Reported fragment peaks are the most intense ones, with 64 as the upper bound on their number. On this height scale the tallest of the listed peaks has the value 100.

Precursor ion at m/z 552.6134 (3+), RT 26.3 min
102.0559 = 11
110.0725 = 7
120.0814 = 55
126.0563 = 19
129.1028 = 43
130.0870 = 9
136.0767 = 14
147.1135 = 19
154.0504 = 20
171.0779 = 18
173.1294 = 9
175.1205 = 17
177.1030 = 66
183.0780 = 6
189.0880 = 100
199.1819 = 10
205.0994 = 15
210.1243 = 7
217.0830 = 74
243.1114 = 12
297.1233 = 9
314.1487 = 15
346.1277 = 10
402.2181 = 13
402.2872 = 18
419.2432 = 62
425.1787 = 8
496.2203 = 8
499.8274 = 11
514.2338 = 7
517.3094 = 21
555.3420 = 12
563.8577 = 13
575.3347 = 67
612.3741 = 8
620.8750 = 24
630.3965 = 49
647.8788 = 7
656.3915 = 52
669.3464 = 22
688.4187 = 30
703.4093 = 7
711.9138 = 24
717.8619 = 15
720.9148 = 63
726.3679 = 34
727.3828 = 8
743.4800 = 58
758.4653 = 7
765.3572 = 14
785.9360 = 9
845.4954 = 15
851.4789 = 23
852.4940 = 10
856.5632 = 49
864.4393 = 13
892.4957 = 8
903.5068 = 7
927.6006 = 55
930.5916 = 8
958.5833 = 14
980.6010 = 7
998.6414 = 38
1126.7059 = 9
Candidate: GFNGEGDKYLGVPFR
Certainty: 0.99
Mass error: +4.8 ppm; Bonds covered: 7 of 14; Organism: Acididesulfobacillus acetoxydans; Neutral mass: 1654.818 Da; Stretches of unproven order: G1-F2, G4-K8, G11-V12, P13-F14
Peaks accounted for:
y_1: 175.12
y_3: 419.24
y_3++: 210.12
y_5: 575.33
y_6: 688.42
y_7: 851.48
y_12++: 669.35
y_13++: 726.37
b_2: 205.10
y_3-NH3: 402.22
y_13-NH3++: 717.86
a_2: 177.10
E immonium: 102.06
F immonium: 120.08
Y immonium: 136.08
Probable co-eluting peptide: SEEANQAALLLDRVK (3+), giving y_1 147.11, b_2 217.08, b_3 346.13, y_3 402.29, y_4 517.31, y_5 630.40, y_6 743.48, y_7 856.56, y_8 927.60, y_9 998.64, y_10 1126.71

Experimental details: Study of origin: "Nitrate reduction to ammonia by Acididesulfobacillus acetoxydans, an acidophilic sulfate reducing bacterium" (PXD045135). Sample organism: Acididesulfobacillus acetoxydans. Conditions of this sample: strain: DSM 29876; material: cells; medium: anoxic basal medium with glycerol and yeast extract; time: mid-exponential phase; treatment: sulfate as electron acceptor (20 mM sulfate). Cleavage enzyme: trypsin. For these measurements the instrument was Orbitrap Exploris 480 and fragmentation was done by HCD.